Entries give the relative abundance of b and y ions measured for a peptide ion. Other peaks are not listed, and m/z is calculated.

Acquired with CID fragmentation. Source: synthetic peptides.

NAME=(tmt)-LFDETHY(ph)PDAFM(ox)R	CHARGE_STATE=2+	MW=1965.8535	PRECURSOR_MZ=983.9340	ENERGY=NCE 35
peak_mz | Abundance | Ion
:-: | :-: | :-:
322.154 | 3 | y2
343.254 | 18 | b1
376.673 | 72 | y6^2
469.223 | 3 | y3
486.753 | 2 | b6^2
490.323 | 17 | b2
498.188 | 3 | y7^2
540.260 | 61 | y4
566.718 | 2 | y8^2
605.350 | 100 | b3
608.268 | 6 | b7^2
617.242 | 4 | y9^2
655.287 | 5 | y5
656.794 | 5 | b8^2
681.763 | 2 | y10^2
714.308 | 6 | b9^2
734.392 | 40 | b4
739.276 | 4 | y11^2
749.826 | 12 | b10^2
752.340 | 35 | y6
812.811 | 11 | y12^2
823.360 | 11 | b11^2
835.440 | 26 | b5
896.878 | 6 | b12^2
972.499 | 41 | b6
995.369 | 15 | y7
1132.428 | 10 | y8
1215.528 | 39 | b7
1233.476 | 13 | y9
1312.581 | 7 | b8
1362.518 | 23 | y10
1427.608 | 55 | b9
1477.545 | 8 | y11
1498.645 | 5 | b10
1624.614 | 6 | y12
1645.714 | 3 | b11
1792.749 | 7 | b12

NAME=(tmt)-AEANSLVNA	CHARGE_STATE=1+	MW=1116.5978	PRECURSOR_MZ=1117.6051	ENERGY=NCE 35
peak_mz | Abundance | Ion
:-: | :-: | :-:
430.250 | 8 | b2
501.287 | 5 | b3
615.330 | 14 | b4
702.362 | 24 | b5
815.446 | 60 | b6
817.405 | 2 | y8
914.514 | 100 | b7
1028.557 | 53 | b8

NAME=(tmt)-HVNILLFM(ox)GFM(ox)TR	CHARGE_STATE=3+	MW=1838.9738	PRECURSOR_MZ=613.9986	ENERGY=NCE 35
peak_mz | Abundance | Ion
:-: | :-: | :-:
175.119 | 2 | y1
276.167 | 10 | y2
290.674 | 23 | b3^2
347.216 | 70 | b4^2
367.229 | 3 | b1
387.667 | 7 | y6^2
403.758 | 81 | b5^2
423.202 | 15 | y3
460.300 | 100 | b6^2
461.202 | 59 | y7^2
466.298 | 4 | b2
517.744 | 66 | y8^2
533.834 | 35 | b7^2
570.270 | 15 | y4
574.286 | 12 | y9^2
580.340 | 13 | b3
607.352 | 6 | b8^2
627.292 | 67 | y5
630.828 | 2 | y10^2
635.863 | 22 | b9^2
687.849 | 2 | y11^2
693.424 | 23 | b4
709.397 | 17 | b10^2
737.383 | 2 | y12^2
774.327 | 40 | y6
782.914 | 29 | b11^2
806.509 | 49 | b5
833.438 | 49 | b12^2
919.593 | 35 | b6
921.396 | 58 | y7
1034.480 | 24 | y8
1066.661 | 6 | b7
1147.564 | 2 | y9

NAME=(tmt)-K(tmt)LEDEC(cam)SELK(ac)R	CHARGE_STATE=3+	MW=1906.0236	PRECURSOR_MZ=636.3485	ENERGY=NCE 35
peak_mz | Abundance | Ion
:-: | :-: | :-:
294.179 | 6 | y4^2
345.224 | 1 | y2
350.760 | 5 | b2^2
415.281 | 22 | b3^2
458.309 | 14 | y3
472.794 | 100 | b4^2
537.316 | 16 | b5^2
587.351 | 6 | y4
604.267 | 1 | y9^2
617.331 | 9 | b6^2
660.847 | 5 | b7^2
674.383 | 8 | y5
725.368 | 49 | b8^2
781.910 | 27 | b9^2
829.555 | 2 | b3
834.414 | 10 | y6
866.963 | 18 | b10^2
944.582 | 2 | b4
963.456 | 30 | y7
1078.483 | 8 | y8
1207.526 | 2 | y9
1320.610 | 3 | y10

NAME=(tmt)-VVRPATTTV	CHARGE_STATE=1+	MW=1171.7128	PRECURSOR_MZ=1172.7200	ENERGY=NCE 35
peak_mz | Abundance | Ion
:-: | :-: | :-:
329.239 | 9 | b1
428.307 | 40 | b2
584.408 | 100 | b3
589.319 | 18 | y6
681.461 | 1 | b4
745.420 | 13 | y7
752.498 | 9 | b5
844.489 | 16 | y8
853.546 | 12 | b6
954.593 | 21 | b7
1055.641 | 68 | b8

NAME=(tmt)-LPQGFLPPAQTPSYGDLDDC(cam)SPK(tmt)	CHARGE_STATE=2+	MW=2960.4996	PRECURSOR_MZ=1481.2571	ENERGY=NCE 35
peak_mz | Abundance | Ion
:-: | :-: | :-:
473.328 | 9 | y2
560.361 | 2 | y3
568.366 | 6 | b3
625.387 | 9 | b4
720.391 | 29 | y4
743.340 | 1 | y11^2
772.456 | 51 | b5
835.418 | 27 | y5
842.390 | 2 | y13^2
885.540 | 100 | b6
950.445 | 6 | y6
982.592 | 6 | b7
990.465 | 1 | y16^2
1038.991 | 60 | y17^2
1063.529 | 34 | y7
1079.645 | 1 | b8
1095.533 | 4 | y18^2
1150.682 | 6 | b9
1169.067 | 2 | y19^2
1178.556 | 5 | y8
1197.578 | 1 | y20^2
1235.578 | 16 | y9
1261.607 | 1 | y21^2
1278.741 | 17 | b10
1310.134 | 15 | y22^2
1379.788 | 20 | b11
1398.641 | 7 | y10
1485.673 | 3 | y11
1563.873 | 2 | b13
1582.726 | 51 | y12
1683.773 | 20 | y13
1726.937 | 5 | b14
1783.958 | 1 | b15
1811.832 | 2 | y14
1882.869 | 10 | y15
1898.985 | 13 | b16
1979.922 | 11 | y16

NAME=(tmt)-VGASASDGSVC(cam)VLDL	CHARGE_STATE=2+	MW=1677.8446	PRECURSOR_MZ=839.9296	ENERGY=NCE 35
peak_mz | Abundance | Ion
:-: | :-: | :-:
329.239 | 7 | b1
360.213 | 9 | y3
457.297 | 7 | b3
459.281 | 5 | y4
544.329 | 6 | b4
615.366 | 39 | b5
619.312 | 49 | y5
702.398 | 11 | b6
718.380 | 12 | y6
805.412 | 5 | y7
817.425 | 12 | b7
862.434 | 2 | y8
874.447 | 5 | b8
961.479 | 20 | b9
977.461 | 5 | y9
1060.547 | 100 | b10
1064.493 | 13 | y10
1135.530 | 4 | y11
1220.578 | 15 | b11
1222.562 | 2 | y12
1319.646 | 22 | b12
1350.621 | 5 | y14
1432.730 | 4 | b13

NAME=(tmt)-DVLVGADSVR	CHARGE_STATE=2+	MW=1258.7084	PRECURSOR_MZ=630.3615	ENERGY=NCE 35
peak_mz | Abundance | Ion
:-: | :-: | :-:
274.187 | 3 | y2
345.197 | 34 | b1
361.219 | 85 | y3
444.266 | 25 | b2
458.267 | 1 | y9^2
476.246 | 3 | y4
547.283 | 2 | y5
557.350 | 45 | b3
604.305 | 26 | y6
656.418 | 40 | b4
703.373 | 21 | y7
713.440 | 14 | b5
784.477 | 12 | b6
816.457 | 27 | y8
899.504 | 100 | b7
915.526 | 30 | y9
986.536 | 15 | b8
1085.604 | 8 | b9

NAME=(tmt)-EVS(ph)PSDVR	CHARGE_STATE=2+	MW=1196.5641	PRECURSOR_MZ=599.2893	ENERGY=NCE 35
peak_mz | Abundance | Ion
:-: | :-: | :-:
175.119 | 5 | y1
274.187 | 100 | y2
359.213 | 8 | b1
389.214 | 3 | y3
458.281 | 4 | b2
476.246 | 2 | y4
573.299 | 76 | y5
625.280 | 2 | b3
722.332 | 2 | b4
740.297 | 2 | y6
809.364 | 2 | b5
839.366 | 3 | y7
924.391 | 63 | b6
1023.460 | 6 | b7

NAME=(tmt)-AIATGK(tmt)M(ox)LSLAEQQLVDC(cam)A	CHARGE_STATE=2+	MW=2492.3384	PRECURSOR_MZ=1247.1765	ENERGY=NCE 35
peak_mz | Abundance | Ion
:-: | :-: | :-:
414.291 | 4 | b2
464.181 | 3 | y4
485.328 | 5 | b3
577.265 | 1 | y5
586.376 | 3 | b4
643.398 | 1 | b5
674.407 | 1 | b9^2
705.324 | 3 | y6
730.949 | 4 | b10^2
766.468 | 6 | b11^2
830.989 | 11 | b12^2
833.382 | 1 | y7
895.018 | 13 | b13^2
959.048 | 54 | b14^2
962.425 | 4 | y8
1000.656 | 11 | b6
1005.016 | 3 | y16^2
1015.590 | 53 | b15^2
1033.462 | 72 | y9
1040.534 | 1 | y17^2
1065.124 | 94 | b16^2
1122.637 | 100 | b17^2
1146.546 | 3 | y10
1147.691 | 5 | b7
1202.653 | 28 | b18^2
1260.775 | 6 | b8
1346.662 | 1 | y12
1347.807 | 8 | b9
1460.891 | 9 | b10
1531.928 | 8 | b11
1660.971 | 8 | b12
1789.029 | 4 | b13
1907.977 | 3 | y15
1917.088 | 1 | b14

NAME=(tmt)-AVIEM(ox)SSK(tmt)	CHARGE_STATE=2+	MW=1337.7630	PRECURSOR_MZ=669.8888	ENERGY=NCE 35
peak_mz | Abundance | Ion
:-: | :-: | :-:
301.207 | 50 | b1
349.191 | 2 | y4^2
376.276 | 100 | y1
400.276 | 64 | b2
413.713 | 4 | y5^2
463.308 | 26 | y2
470.255 | 1 | y6^2
513.360 | 63 | b3
519.789 | 6 | y7^2
550.340 | 51 | y3
642.402 | 94 | b4
697.375 | 32 | y4
789.438 | 14 | b5
826.418 | 45 | y5
876.470 | 17 | b6
939.502 | 41 | y6
963.502 | 35 | b7
1038.570 | 35 | y7